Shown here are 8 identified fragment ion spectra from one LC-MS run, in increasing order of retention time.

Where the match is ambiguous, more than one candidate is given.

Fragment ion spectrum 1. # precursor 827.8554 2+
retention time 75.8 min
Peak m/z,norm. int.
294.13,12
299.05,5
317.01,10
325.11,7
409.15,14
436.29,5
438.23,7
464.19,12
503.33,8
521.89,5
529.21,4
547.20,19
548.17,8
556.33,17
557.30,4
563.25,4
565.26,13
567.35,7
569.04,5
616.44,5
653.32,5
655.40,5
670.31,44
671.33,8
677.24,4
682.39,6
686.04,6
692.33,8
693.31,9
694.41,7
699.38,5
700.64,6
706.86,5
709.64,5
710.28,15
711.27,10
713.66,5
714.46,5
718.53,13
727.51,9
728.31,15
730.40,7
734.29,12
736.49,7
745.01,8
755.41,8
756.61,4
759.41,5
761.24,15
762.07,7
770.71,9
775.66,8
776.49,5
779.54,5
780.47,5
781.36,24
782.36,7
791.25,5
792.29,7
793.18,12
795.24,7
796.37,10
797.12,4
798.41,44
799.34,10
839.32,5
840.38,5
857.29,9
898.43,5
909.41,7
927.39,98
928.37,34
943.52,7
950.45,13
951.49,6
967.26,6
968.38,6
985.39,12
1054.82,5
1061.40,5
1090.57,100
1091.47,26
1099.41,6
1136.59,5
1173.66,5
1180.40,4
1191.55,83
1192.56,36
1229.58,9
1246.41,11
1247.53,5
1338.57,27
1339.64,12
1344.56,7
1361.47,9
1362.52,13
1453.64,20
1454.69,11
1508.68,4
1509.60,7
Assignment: NSDFTYEQNFDFK (confidence 99%)
Modified residues: none
Calculated monoisotopic mass: 1653.6947 Da
Intensity explained: 69%
Cleavages seen: 11 of 12
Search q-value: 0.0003
Source protein: PTS EIIB type-1 domain-containing protein (mhp610, Q5ZZU7)
Peak annotations: 294.13 -> y2 | 299.05 -> b3-H2O | 317.01 -> b3 | 409.15 -> y3 | 436.29 -> a4 | 464.19 -> b4 | 547.20 -> b5-H2O | 556.33 -> y4 | 557.30 -> y4 M+1 | 565.26 -> b5 | 653.32 -> y5-NH3 | 670.31 -> y5 | 671.33 -> y5 M+1 | 710.28 -> b6-H2O | 718.53 -> y11-H2O^2 | 727.51 -> y11^2 | 728.31 -> b6 | 780.47 -> y6-H2O | 781.36 -> y6-NH3 | 782.36 -> y6-NH3 M+1 | 798.41 -> y6 | 799.34 -> y6 M+1 | 839.32 -> b7-H2O | 857.29 -> b7 | 909.41 -> y7-H2O | 927.39 -> y7 | 928.37 -> y7 M+1 | 968.38 -> b8-NH3 | 985.39 -> b8 | 1090.57 -> y8 | 1091.47 -> y8 M+1 | 1099.41 -> b9 | 1191.55 -> y9 | 1192.56 -> y9 M+1 | 1229.58 -> b10-NH3 | 1246.41 -> b10 | 1247.53 -> b10 M+1 | 1338.57 -> y10 | 1339.64 -> y10 M+1 | 1344.56 -> b11-NH3 | 1361.47 -> b11 | 1453.64 -> y11 | 1454.69 -> y11 M+1 | 1508.68 -> b12

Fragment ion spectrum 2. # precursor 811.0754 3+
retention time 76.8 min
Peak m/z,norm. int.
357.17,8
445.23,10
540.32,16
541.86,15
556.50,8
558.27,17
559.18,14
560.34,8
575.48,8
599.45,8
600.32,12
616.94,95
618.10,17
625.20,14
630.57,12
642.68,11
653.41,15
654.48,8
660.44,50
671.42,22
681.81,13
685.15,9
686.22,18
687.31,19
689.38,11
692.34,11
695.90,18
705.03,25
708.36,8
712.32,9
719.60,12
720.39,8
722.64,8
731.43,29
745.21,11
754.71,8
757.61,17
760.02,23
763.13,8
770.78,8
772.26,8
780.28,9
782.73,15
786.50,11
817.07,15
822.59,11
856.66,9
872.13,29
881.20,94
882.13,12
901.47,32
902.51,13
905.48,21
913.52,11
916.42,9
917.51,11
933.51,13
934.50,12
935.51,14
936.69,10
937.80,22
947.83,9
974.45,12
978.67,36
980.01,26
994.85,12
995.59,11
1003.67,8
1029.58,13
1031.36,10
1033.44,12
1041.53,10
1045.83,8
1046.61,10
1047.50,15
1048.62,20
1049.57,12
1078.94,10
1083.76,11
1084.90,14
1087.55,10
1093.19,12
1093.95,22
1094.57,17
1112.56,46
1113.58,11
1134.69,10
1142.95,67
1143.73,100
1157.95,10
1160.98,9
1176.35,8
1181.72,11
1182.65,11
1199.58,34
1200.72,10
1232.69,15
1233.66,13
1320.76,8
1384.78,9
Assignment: IDTIDIQNQASPSFLGNGGQEVK (confidence 99%)
Modified residues: none
Calculated monoisotopic mass: 2430.2027 Da
Intensity explained: 42%
Cleavages seen: 13 of 22
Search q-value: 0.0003
Source protein: DUF1410 domain-containing protein (mhp447, Q600K8)
Peak annotations: 357.17 -> y3-H2O | 558.27 -> b5 | 560.34 -> y5 | 600.32 -> b11^2 or y6-NH3 | 616.94 -> y12^2 | 660.44 -> y13^2 | 671.42 -> b6 | 692.34 -> b13^2 | 695.90 -> y14^2 | 731.43 -> y7 | 760.02 -> y15^2 | 817.07 -> y16^2 | 822.59 -> b15^2 | 881.20 -> y17^2 | 901.47 -> y9 | 902.51 -> y9 M+1 | 913.52 -> b8 | 1041.53 -> b9 | 1048.62 -> y10 | 1049.57 -> y10 M+1 | 1094.57 -> b10-H2O | 1112.56 -> b10 | 1113.58 -> b10 M+1 | 1142.95 -> b22^2 | 1199.58 -> b11 | 1200.72 -> b11 M+1 | 1232.69 -> y12 | 1233.66 -> y12 M+1

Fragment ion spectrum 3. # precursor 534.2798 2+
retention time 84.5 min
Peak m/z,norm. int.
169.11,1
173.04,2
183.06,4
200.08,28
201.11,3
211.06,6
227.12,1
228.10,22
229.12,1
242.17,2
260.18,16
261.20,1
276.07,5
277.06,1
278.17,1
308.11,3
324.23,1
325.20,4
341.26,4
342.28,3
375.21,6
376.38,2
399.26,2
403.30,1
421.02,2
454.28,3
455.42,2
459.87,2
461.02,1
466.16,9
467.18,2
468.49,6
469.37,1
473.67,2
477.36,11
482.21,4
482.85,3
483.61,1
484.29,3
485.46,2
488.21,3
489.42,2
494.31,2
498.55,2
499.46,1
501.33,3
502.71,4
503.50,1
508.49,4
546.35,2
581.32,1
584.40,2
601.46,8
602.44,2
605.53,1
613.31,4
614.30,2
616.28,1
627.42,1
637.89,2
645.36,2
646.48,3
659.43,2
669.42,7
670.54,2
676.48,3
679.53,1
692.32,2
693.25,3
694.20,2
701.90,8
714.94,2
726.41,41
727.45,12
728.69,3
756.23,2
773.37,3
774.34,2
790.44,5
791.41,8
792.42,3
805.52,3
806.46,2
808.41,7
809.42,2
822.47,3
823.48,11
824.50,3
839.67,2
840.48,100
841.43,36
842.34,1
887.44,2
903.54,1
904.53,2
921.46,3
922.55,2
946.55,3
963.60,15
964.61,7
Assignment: NLNGFFDIK (confidence 99%)
Modified residues: none
Calculated monoisotopic mass: 1066.5447 Da
Intensity explained: 63%
Cleavages seen: 7 of 8
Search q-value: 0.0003
Source protein: Methionine--tRNA ligase (metG, Q600P5)
Peak annotations: 200.08 -> a2 | 211.06 -> b2-NH3 | 228.10 -> b2 | 242.17 -> y2-H2O | 260.18 -> y2 | 325.20 -> b3-NH3 | 375.21 -> y3 | 376.38 -> y3 M+1 | 399.26 -> b4 | 477.36 -> y8^2 | 669.42 -> y5 | 670.54 -> y5 M+1 | 726.41 -> y6 | 727.45 -> y6 M+1 | 790.44 -> b7-H2O | 791.41 -> b7-NH3 | 792.42 -> b7-NH3 M+1 | 808.41 -> b7 | 809.42 -> b7 M+1 | 822.47 -> y7-H2O | 823.48 -> y7-NH3 | 824.50 -> y7-NH3 M+1 | 840.48 -> y7 | 841.43 -> y7 M+1 | 921.46 -> b8 | 922.55 -> b8 M+1

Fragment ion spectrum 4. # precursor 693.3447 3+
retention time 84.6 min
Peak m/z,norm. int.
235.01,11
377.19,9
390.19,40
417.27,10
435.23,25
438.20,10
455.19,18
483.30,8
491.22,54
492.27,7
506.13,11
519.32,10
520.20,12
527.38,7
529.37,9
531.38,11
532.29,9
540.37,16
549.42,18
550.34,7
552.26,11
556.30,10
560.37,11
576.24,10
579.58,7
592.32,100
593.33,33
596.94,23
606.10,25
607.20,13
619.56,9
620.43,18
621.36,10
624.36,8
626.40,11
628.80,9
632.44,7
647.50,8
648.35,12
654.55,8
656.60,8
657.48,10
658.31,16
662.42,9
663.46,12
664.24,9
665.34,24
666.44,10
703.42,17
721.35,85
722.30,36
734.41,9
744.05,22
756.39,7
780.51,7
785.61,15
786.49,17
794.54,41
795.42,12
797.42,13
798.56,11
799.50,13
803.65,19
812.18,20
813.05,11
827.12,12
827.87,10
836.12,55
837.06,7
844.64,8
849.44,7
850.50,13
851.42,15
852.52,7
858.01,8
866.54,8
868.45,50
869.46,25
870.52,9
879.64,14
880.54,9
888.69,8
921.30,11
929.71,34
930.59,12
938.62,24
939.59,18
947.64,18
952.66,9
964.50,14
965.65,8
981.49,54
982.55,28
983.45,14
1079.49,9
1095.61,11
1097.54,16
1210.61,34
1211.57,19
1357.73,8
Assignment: ALGNVNLDAINDFETTSQR (confidence 99%)
Modified residues: none
Calculated monoisotopic mass: 2077.0076 Da
Intensity explained: 54%
Cleavages seen: 12 of 18
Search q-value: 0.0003
Source protein: Chromosome partition protein Smc (p115, Q5ZZM9)
Peak annotations: 390.19 -> y3 | 438.20 -> b5-NH3 | 455.19 -> b5 | 491.22 -> y4 | 549.42 -> y9^2 | 552.26 -> b6-NH3 | 592.32 -> y5 | 593.33 -> y5 M+1 | 596.94 -> b12-H2O^2 or y10-H2O^2 | 606.10 -> b12^2 or y10^2 | 632.44 -> y11-H2O^2 | 665.34 -> b7-NH3 | 666.44 -> b7-NH3 M+1 | 721.35 -> y6 | 722.30 -> y6 M+1 | 744.05 -> b14^2 | 780.51 -> b8-NH3 | 794.54 -> b15^2 | 797.42 -> b8 | 836.12 -> b16-H2O^2 | 851.42 -> y7-NH3 or b9-NH3 | 868.45 -> y7 | 869.46 -> y7 M+1 | 888.69 -> b17^2 | 947.64 -> y17^2 | 952.66 -> b18^2 | 981.49 -> b10 | 982.55 -> b10 M+1 | 983.45 -> y8 | 1095.61 -> b11 | 1097.54 -> y9 | 1210.61 -> y10 or b12 | 1357.73 -> b13

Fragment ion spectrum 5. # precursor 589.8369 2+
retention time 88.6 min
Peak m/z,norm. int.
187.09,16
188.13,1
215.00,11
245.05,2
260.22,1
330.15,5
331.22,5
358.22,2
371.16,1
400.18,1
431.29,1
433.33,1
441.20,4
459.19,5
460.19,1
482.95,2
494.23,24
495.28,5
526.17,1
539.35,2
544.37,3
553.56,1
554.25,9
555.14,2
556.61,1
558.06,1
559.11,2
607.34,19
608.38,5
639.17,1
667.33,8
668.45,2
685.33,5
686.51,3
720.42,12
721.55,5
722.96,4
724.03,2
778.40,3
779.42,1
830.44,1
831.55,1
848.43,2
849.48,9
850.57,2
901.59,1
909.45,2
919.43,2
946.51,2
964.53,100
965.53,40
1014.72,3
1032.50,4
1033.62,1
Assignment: TIDEILYAIK (confidence 99%)
Modified residues: none
Calculated monoisotopic mass: 1177.6594 Da
Intensity explained: 87%
Cleavages seen: 8 of 9
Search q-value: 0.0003
Source protein: Uncharacterized protein (mhp487, Q600G8)
Peak annotations: 187.09 -> a2 | 215.00 -> b2 | 330.15 -> b3 | 331.22 -> y3 | 441.20 -> b4-H2O | 459.19 -> b4 | 460.19 -> b4 M+1 | 494.23 -> y4 | 495.28 -> y4 M+1 | 554.25 -> b5-H2O | 555.14 -> b5-H2O M+1 | 607.34 -> y5 | 608.38 -> y5 M+1 | 667.33 -> b6-H2O | 668.45 -> b6-H2O M+1 | 685.33 -> b6 | 686.51 -> b6 M+1 | 720.42 -> y6 | 721.55 -> y6 M+1 | 848.43 -> b7 | 849.48 -> y7 | 850.57 -> y7 M+1 | 919.43 -> b8 | 964.53 -> y8 | 965.53 -> y8 M+1 | 1032.50 -> b9 | 1033.62 -> b9 M+1

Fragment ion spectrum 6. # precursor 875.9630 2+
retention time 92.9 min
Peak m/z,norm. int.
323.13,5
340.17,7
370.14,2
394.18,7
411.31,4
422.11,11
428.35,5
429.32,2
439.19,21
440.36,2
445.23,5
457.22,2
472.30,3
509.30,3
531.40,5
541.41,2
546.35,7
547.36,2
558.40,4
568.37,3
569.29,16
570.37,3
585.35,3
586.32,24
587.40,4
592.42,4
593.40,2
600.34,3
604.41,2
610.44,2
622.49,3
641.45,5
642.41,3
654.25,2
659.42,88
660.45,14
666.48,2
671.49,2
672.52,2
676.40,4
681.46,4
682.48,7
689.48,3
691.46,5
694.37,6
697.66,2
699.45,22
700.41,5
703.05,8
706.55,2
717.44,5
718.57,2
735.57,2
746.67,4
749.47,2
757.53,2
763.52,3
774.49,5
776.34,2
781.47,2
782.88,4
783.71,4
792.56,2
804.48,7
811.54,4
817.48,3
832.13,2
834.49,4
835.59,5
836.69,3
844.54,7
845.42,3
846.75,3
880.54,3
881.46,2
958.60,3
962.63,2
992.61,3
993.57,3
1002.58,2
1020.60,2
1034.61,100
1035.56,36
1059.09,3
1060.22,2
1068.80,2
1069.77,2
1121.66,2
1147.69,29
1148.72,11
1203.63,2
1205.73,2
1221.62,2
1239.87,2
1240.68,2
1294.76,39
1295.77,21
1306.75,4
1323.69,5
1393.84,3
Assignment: SVGGGVFLYPDLGNLSR (confidence 98%)
Modified residues: none
Calculated monoisotopic mass: 1749.9050 Da
Intensity explained: 65%
Cleavages seen: 8 of 16
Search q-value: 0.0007
Source protein: L-ribulose-5-phosphate 3-epimerase (sgaU, Q600L5)
Peak annotations: 340.17 -> b5-H2O | 439.19 -> b6-H2O | 440.36 -> b6-H2O M+1 | 472.30 -> y4-NH3 | 546.35 -> y5 | 547.36 -> y5 M+1 | 586.32 -> b7-H2O | 587.40 -> b7-H2O M+1 | 604.41 -> b7 | 641.45 -> y6-H2O | 659.42 -> y6 | 660.45 -> y6 M+1 | 689.48 -> a8 | 699.45 -> b8-H2O | 700.41 -> b8-H2O M+1 | 717.44 -> b8 | 718.57 -> b8 M+1 | 757.53 -> y7-NH3 | 774.49 -> y7 | 880.54 -> b9 | 1034.61 -> y9 | 1035.56 -> y9 M+1 | 1147.69 -> y10 | 1148.72 -> y10 M+1 | 1205.73 -> b12 | 1294.76 -> y11 | 1295.77 -> y11 M+1 | 1393.84 -> y12

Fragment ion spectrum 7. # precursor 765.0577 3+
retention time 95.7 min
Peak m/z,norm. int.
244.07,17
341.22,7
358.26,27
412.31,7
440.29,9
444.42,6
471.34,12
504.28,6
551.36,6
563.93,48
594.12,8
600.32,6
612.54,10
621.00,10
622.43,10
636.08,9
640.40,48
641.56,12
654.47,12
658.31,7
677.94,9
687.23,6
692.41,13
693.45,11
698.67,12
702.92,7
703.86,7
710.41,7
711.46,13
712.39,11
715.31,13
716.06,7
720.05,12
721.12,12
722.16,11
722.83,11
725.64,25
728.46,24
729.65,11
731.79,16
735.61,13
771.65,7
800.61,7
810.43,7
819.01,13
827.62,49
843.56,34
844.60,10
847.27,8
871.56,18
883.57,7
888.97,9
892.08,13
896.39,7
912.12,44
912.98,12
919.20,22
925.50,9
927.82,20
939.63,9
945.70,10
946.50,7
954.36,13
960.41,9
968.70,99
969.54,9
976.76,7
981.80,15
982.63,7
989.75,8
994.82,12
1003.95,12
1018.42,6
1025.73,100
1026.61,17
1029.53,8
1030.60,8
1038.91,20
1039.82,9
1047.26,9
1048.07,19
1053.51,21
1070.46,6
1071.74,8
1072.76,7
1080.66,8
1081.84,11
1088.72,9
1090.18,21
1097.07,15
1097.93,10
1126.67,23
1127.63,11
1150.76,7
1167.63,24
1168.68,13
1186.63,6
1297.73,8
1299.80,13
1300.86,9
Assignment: IGGLVAEIGENNPWDQELNPK (confidence 90%)
Modified residues: none
Calculated monoisotopic mass: 2292.1386 Da
Intensity explained: 51%
Cleavages seen: 14 of 20
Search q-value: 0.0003
Source protein: DUF31 domain-containing protein (mhp244, Q601F8)
Peak annotations: 244.07 -> y2 | 358.26 -> y3 | 412.31 -> a5 | 440.29 -> b5 | 471.34 -> y4 | 563.93 -> y9^2 | 600.32 -> y5 | 621.00 -> y10^2 | 622.43 -> b7-H2O | 640.40 -> b7 | 641.56 -> b7 M+1 | 677.94 -> y11^2 | 710.41 -> y6-H2O | 728.46 -> y6 | 729.65 -> y6 M+1 | 810.43 -> b9 | 827.62 -> y14^2 | 843.56 -> y7 | 844.60 -> y7 M+1 | 892.08 -> y15^2 | 912.12 -> b17^2 | 927.82 -> y16^2 | 939.63 -> b10 | 968.70 -> b18^2 | 1025.73 -> b19^2 | 1029.53 -> y8 | 1053.51 -> b11 | 1126.67 -> y9 | 1127.63 -> y9 M+1 | 1167.63 -> b12 | 1168.68 -> b12 M+1

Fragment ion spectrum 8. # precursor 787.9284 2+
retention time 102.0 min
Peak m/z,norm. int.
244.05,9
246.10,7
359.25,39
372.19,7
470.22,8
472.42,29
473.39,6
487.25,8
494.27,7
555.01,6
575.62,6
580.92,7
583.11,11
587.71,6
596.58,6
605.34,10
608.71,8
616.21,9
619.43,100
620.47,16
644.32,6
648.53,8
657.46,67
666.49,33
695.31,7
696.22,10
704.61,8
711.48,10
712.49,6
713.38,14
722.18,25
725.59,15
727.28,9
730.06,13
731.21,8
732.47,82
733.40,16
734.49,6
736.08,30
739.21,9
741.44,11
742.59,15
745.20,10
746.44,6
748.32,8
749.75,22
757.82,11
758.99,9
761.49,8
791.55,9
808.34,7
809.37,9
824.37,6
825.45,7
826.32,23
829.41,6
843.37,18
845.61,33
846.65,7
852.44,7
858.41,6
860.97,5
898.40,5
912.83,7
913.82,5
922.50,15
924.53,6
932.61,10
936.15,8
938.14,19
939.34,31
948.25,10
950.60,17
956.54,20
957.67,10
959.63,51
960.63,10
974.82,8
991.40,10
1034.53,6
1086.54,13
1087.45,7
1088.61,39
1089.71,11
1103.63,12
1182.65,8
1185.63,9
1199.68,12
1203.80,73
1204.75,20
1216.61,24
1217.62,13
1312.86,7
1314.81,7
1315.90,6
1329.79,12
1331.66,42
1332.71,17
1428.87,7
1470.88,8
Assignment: NEQDENLIFILVK (confidence 99%)
Modified residues: none
Calculated monoisotopic mass: 1573.8352 Da
Intensity explained: 60%
Cleavages seen: 11 of 12
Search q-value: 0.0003
Source protein: Uncharacterized protein (mhp539, Q600B7)
Peak annotations: 244.05 -> b2 | 246.10 -> y2 | 359.25 -> y3 | 372.19 -> b3 | 470.22 -> b4-NH3 | 472.42 -> y4 | 473.39 -> y4 M+1 | 487.25 -> b4 | 616.21 -> b5 | 619.43 -> y5 | 620.47 -> y5 M+1 | 657.46 -> y11-H2O^2 | 666.49 -> y11^2 | 732.47 -> y6 | 733.40 -> y6 M+1 | 825.45 -> b7-H2O | 826.32 -> b7-NH3 | 843.37 -> b7 | 845.61 -> y7 | 846.65 -> y7 M+1 | 956.54 -> b8 | 957.67 -> b8 M+1 | 959.63 -> y8 | 960.63 -> y8 M+1 | 1086.54 -> b9-NH3 | 1087.45 -> b9-NH3 M+1 | 1088.61 -> y9 | 1089.71 -> y9 M+1 | 1103.63 -> b9 | 1203.80 -> y10 | 1204.75 -> y10 M+1 | 1216.61 -> b10 | 1217.62 -> b10 M+1 | 1314.81 -> y11-NH3 | 1315.90 -> y11-NH3 M+1 | 1329.79 -> b11 | 1331.66 -> y11 | 1332.71 -> y11 M+1 | 1428.87 -> b12

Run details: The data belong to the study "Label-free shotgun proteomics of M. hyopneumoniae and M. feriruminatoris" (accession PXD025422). The study covers Mesomycoplasma hyopneumoniae 232 and Mycoplasma feriruminatoris. Peptides were produced with trypsin as the protease. Data were collected with CID fragmentation on LTQ Orbitrap Velos. The fragment scans are low resolution (about ±0.5 m/z).